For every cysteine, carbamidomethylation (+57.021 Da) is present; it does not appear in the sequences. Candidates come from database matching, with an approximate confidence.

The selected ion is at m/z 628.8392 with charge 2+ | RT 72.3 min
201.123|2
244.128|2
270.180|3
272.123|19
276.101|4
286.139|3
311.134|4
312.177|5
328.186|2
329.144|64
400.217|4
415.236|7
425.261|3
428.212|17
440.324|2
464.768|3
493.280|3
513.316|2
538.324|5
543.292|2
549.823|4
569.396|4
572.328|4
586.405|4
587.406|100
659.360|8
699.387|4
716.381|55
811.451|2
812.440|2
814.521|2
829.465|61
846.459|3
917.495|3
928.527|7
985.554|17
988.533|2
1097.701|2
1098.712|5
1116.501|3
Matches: {"[+43.0058]-DLGVLGSFIHR": "99%"}
Mods: carbamylation on the N-terminus
Mass error: -2.8 ppm
Explained intensity: 66%
Backbone bonds with an ion: 9 of 10
Species: Homo sapiens
Measured neutral mass: 1255.664 Da
What each peak is: y2 = 312.177, y3 = 425.261, y4 = 572.328, y5 = 659.360, y6 = 716.381, y7 = 829.465, y7^2 = 415.236, y8 = 928.527, y8^2 = 464.768, y9 = 985.554, y9^2 = 493.280, y10^2 = 549.823, b2 = 272.123, b3 = 329.144, b4 = 428.212, y7-H2O = 811.451, y7-NH3 = 812.440, b3-H2O = 311.134, a2 = 244.128, a4 = 400.217, LGV internal = 270.180

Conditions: Taxonomy: Homo sapiens. Recorded for this sample: strain: BT-474; material: cultured breast cancer cells; extract: full proteome, hydrophilic strong anion exchange fractionation; fraction: 8. Protease for the digest: trypsin. Ions fragmented via HCD.